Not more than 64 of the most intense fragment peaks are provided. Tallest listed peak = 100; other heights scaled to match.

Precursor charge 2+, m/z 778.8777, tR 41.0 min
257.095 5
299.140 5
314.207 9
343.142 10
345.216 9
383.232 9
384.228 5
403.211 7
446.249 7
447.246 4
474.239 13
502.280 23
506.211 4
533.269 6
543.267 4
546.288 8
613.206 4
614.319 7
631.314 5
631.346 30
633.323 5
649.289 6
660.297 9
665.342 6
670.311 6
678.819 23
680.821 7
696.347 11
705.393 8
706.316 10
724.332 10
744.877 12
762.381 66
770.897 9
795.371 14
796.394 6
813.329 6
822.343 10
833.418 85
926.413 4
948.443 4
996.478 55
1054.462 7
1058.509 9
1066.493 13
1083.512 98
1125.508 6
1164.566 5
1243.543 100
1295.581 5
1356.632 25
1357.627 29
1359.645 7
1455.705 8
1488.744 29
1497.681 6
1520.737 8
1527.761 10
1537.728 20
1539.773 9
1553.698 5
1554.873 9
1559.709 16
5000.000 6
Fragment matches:
345.216  y3 +TPK
631.346  y6 +QAS
762.381  y7 +M
833.418  y8 +A
996.478  y9 +Y
1083.512  y10 +S
1243.543  y11 +C(+57.02)
1356.632  y12 +L
678.819  y12(2+)
1455.705  y13 +V
314.207  b3 +TVL
474.239  b4 +C(+57.02)
724.332  b6 +SY
795.371  b7 +A
926.413  b8 +M
1054.462  b9 +Q
1125.508  b10 +A
614.319  y6-NH3
1066.493  y10-NH3
670.311  y12-NH3(2+)
543.267  b5-H2O
706.316  b6-H2O
1295.581  b12-H2O
1357.627  y12 iso1
Best candidate: TVLC(+57.02)SYAMQASTPK
Confidence in the match: 99%
Molecular formula: C66H109N17O22S2 | Calculated mass: 1555.7375 Da | Precursor error: +2.2 ppm | Explained intensity: 65% | Observed mass: 1555.741 Da

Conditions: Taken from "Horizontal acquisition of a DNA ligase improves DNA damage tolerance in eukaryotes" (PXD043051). Biological source: Adineta vaga. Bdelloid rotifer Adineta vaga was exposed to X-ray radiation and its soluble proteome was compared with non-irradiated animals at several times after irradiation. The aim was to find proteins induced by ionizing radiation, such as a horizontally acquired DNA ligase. Conditions of this sample: material: whole animal soluble protein extract. Proteins were subjected to digestion with trypsin. The mass spectrometer used for acquisition was timsTOF Pro.